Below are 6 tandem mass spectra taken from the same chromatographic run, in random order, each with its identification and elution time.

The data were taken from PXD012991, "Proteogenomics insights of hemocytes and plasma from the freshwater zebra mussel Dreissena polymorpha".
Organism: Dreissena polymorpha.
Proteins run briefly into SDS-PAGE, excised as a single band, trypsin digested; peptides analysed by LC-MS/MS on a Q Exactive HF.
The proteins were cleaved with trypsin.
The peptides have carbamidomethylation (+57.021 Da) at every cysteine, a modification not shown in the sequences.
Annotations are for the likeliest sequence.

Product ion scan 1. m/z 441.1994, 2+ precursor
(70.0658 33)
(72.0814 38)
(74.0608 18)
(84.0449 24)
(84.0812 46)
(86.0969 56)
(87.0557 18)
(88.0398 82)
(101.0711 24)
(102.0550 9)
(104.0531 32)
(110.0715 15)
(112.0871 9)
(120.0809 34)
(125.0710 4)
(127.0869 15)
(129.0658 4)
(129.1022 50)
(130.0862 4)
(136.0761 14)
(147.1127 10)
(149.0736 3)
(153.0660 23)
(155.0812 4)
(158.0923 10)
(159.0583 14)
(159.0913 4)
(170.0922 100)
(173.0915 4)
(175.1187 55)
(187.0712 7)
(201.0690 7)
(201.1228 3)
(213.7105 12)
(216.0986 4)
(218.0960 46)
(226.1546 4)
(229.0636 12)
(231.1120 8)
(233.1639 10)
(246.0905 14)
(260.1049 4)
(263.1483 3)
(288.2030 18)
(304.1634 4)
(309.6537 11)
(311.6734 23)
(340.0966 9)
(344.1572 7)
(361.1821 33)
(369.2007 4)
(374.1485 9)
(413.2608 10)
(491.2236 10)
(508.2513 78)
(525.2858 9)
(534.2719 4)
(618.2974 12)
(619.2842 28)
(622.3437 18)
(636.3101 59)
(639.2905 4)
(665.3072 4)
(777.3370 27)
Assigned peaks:
y1	175.1187
y2	304.1634
y3	361.1821
y4	508.2513
y5	636.3101
b2	246.0905
b3	374.1485
y1-NH3	158.0923
y3-NH3	344.1572
y4-NH3	491.2236
y5-H2O	618.2974
y5-NH3	619.2842
y5-H2O^2	309.6537
b2-NH3	229.0636
a1	87.0557
a2	218.0960
Imm-E-H2O	84.0449
Imm-Q	101.0711
Imm-E	102.0550
Imm-M	104.0531
Imm-R-NH3	112.0871
Imm-F	120.0809
Putative peptide: NMQFGER (99%)
RT: 29.4 min

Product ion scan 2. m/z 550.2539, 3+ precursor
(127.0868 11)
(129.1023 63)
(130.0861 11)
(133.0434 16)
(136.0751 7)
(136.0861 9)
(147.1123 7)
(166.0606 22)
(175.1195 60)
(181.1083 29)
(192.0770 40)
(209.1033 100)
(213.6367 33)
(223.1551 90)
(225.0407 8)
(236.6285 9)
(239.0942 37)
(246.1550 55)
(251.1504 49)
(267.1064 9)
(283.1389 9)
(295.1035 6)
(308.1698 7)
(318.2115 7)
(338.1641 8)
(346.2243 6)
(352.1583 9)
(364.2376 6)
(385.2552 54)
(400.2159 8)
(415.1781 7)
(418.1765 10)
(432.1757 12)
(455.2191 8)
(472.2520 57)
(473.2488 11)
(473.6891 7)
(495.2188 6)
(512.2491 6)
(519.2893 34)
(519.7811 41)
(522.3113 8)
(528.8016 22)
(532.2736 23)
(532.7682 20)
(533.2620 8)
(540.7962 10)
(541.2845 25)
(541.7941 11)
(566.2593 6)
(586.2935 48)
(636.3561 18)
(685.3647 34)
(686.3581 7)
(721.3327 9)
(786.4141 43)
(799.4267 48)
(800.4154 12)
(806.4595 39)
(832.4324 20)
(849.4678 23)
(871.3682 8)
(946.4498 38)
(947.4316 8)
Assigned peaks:
y1	175.1195
y2	246.1550
y4	472.2520
y4^2	236.6285
y5	586.2935
y6	685.3647
y7	786.4141
y8	946.4498
b2	209.1033
b3	308.1698
b5	566.2593
b6^2	352.1583
b7^2	432.1757
y4-NH3	455.2191
b8-H2O^2	473.6891
a2	181.1083
int HVEE	495.2188
Imm-C(cam)	133.0434
Putative peptide: AHVEEHCTVNPEAR (99%)
RT: 16.4 min

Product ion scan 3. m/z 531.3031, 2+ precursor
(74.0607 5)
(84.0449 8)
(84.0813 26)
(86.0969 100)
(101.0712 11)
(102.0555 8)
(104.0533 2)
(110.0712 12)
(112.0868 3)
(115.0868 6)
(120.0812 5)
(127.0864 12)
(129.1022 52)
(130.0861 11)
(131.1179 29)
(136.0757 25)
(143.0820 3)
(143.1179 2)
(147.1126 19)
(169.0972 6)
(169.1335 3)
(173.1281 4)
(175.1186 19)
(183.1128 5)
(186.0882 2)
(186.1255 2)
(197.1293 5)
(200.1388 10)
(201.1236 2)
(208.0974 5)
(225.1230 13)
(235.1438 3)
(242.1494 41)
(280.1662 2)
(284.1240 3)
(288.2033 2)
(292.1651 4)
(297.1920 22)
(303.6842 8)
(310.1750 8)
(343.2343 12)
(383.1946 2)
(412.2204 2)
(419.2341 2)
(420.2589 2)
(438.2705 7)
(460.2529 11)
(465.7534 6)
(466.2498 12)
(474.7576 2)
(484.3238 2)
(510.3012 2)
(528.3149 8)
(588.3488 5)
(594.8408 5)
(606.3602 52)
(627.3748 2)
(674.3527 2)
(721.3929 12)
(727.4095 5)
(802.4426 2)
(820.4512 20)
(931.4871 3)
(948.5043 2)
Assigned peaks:
y1	147.1126
y2	310.1750
y3	438.2705
y5	606.3602
y5^2	303.6842
y6	721.3929
y7	820.4512
y8	948.5043
y8^2	474.7576
b2	242.1494
y1-H2O	129.1022
y1-NH3	130.0861
y2-H2O	292.1651
y3-H2O	420.2589
y7-H2O	802.4426
y8-NH3	931.4871
y8-H2O^2	465.7534
y8-NH3^2	466.2498
b2-NH3	225.1230
int PA	169.0972
int AK	200.1388
int DPA	284.1240
int PAK	297.1920
int VDPA	383.1946
int DPAK	412.2204
int PAKY	460.2529
Imm-Q-NH3	84.0449
Imm-K-NH3	84.0813
Imm-L/I	86.0969
Imm-Q	101.0712
Imm-Y	136.0757
Putative peptide: IQVDPAKYK (99%)
RT: 30.4 min

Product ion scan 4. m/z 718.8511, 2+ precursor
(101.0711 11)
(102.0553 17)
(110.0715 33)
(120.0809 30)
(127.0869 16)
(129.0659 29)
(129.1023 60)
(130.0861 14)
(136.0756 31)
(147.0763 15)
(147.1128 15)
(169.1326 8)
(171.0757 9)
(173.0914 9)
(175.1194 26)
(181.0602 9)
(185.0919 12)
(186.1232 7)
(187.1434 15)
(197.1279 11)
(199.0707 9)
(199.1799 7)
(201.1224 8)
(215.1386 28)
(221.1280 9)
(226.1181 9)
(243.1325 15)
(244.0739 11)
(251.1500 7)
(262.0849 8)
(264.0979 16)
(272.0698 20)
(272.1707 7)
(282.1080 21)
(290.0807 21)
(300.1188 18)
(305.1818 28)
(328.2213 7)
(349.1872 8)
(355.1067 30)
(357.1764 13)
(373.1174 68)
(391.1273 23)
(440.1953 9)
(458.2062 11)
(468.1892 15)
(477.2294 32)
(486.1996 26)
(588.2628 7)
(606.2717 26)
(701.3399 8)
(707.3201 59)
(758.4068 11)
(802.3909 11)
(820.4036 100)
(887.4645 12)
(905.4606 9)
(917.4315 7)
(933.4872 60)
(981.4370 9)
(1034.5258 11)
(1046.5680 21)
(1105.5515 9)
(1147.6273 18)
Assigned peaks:
y1	147.1128
y3	305.1818
y5	477.2294
y6	606.2717
y7	707.3201
y8	820.4036
y9	933.4872
y10	1046.5680
y11	1147.6273
b2	290.0807
b3	391.1273
y1-H2O	129.1023
y1-NH3	130.0861
y2-NH3	201.1224
y6-H2O	588.2628
y8-H2O	802.3909
b2-H2O	272.0698
b3-H2O	373.1174
b4-H2O	486.1996
a1	102.0553
a2	262.0849
int TL-CO	187.1434
int TL-H2O	197.1279
int TL	215.1386
int TLI	328.2213
Putative peptide: ECTLILTEGDSAK (99%)
RT: 50.1 min

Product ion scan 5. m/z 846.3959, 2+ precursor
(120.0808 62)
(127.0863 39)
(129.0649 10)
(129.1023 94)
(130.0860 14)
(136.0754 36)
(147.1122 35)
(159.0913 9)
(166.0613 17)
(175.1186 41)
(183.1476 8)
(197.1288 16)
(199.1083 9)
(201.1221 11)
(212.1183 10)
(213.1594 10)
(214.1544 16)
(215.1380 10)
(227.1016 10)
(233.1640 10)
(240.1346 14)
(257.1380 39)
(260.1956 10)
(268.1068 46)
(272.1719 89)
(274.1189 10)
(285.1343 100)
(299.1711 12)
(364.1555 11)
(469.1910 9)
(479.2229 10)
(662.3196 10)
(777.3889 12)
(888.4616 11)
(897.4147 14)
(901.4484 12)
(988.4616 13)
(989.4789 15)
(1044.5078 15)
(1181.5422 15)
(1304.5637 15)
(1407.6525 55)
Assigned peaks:
y1	147.1122
y2	260.1956
y7	897.4147
y8	1044.5078
y9	1181.5422
y11	1407.6525
b2	285.1343
y1-H2O	129.1023
y1-NH3	130.0860
a2	257.1380
Imm-F	120.0808
Putative peptide: FHPEHFVCAFCLK (99%)
RT: 56.2 min

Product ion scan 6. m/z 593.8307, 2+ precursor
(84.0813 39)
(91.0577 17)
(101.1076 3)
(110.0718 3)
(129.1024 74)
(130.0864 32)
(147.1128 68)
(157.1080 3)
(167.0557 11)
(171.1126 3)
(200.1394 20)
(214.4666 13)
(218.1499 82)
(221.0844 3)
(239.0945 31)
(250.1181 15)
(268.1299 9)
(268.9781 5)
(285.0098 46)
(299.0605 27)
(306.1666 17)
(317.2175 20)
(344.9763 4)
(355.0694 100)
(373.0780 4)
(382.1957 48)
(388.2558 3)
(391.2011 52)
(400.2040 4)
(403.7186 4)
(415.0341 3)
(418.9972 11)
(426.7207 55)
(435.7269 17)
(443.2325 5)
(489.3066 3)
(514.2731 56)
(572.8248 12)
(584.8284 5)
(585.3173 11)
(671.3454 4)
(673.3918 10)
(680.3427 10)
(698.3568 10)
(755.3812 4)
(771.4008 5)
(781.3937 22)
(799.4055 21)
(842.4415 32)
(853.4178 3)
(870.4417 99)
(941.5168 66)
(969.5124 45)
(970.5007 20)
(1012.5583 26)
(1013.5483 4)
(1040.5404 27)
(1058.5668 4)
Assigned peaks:
y1	147.1128
y2	218.1499
y3	317.2175
y4	388.2558
y5	489.3066
y7	673.3918
b5	443.2325
b6	514.2731
b7^2	306.1666
b8	698.3568
b9	799.4055
b9^2	400.2040
b10	870.4417
b10^2	435.7269
b11	969.5124
b12	1040.5404
y1-H2O	129.1024
y1-NH3	130.0864
y2-H2O	200.1394
b8-H2O	680.3427
b9-H2O	781.3937
b9-H2O^2	391.2011
b10-NH3	853.4178
b10-H2O^2	426.7207
a11	941.5168
a12	1012.5583
parent-H2O^2	584.8284
parent-NH3^2	585.3173
int AV	171.1126
Imm-K-NH3	84.0813
Imm-K	101.1076
Putative peptide: RSGAAAPSTAVAK (99%)
RT: 13.9 min